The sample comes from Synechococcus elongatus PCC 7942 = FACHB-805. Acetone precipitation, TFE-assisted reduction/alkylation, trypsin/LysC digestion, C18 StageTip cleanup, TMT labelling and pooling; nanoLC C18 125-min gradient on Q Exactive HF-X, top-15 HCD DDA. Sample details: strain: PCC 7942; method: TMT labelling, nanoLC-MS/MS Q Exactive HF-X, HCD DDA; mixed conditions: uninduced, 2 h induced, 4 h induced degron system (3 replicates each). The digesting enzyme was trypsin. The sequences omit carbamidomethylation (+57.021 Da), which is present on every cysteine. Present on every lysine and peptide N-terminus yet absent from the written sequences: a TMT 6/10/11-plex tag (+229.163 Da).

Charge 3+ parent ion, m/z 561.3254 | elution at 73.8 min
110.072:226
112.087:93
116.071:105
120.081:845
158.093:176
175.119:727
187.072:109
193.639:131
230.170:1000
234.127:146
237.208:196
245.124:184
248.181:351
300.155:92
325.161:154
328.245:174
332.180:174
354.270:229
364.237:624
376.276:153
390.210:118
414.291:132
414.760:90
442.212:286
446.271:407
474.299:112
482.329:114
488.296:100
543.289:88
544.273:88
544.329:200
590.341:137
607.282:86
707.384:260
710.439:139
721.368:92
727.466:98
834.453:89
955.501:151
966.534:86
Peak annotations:
112.087  imm. R-NH3
120.081  imm. F
158.093  y1-NH3+
175.119  y1+
193.639  b1++
230.170  intact tag
364.237  b4++
390.210  y3+
414.760  b5++
482.329  b2-NH3+
488.296  b6++
543.289  y5-NH3+
590.341  b8++
707.384  y6+
710.439  b4-NH3+
727.466  b4+
955.501  y8+
Candidate: RLIDTFFGLSQR
Probability: 99%
Other candidates: -
Modified residues: only the fixed ones
Chemical formula: C74[13C]4H125N20[15N]O20
Error: +1.7 ppm
Cleavages seen: 7 of 11
Observed mass: 1680.954 Da